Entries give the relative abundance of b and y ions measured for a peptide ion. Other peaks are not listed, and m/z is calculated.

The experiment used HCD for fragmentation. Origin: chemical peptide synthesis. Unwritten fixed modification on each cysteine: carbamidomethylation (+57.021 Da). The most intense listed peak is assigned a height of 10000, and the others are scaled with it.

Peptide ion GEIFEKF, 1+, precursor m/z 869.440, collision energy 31
187.071, 3000 b2+
294.181, 7598 y2+
300.155, 10000 b3+
423.224, 2400 y3+
447.224, 2000 b4+
570.292, 2600 y4+
576.266, 1801 b5+
683.376, 1200 y5+
704.361, 400 b6+

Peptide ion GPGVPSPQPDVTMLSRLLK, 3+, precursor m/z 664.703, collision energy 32
147.113, 505 y1+
155.081, 2020 b2+
187.144, 202 y3++
212.103, 4949 b3+
260.197, 303 y2+
311.171, 3535 b4+
530.831, 202 y9++
616.414, 404 y5+
636.871, 1919 y11++
700.900, 202 y12++
729.498, 303 y6+
749.427, 6768 y13++
792.943, 1616 y14++
841.469, 10000 y15++
860.539, 505 y7+
919.514, 202 y17++
932.447, 202 b10+
961.586, 808 y8+
1060.655, 404 y9+
1175.682, 202 y10+
1272.734, 3838 y11+
1497.846, 202 y13+

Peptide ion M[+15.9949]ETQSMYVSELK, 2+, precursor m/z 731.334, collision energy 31
147.113, 8398 y1+
260.197, 4399 y2+
277.085, 10000 b2+
378.133, 3999 b3+
389.239, 933 y3+
476.271, 8799 y4+
506.192, 667 b4+
575.340, 4133 y5+
593.224, 1200 b5+
738.403, 5469 y6+
869.444, 3867 y7+
887.327, 1067 b7+
956.476, 9600 y8+
1084.534, 5200 y9+
1185.582, 6934 y10+
1314.625, 1333 y11+
1315.554, 533 b11+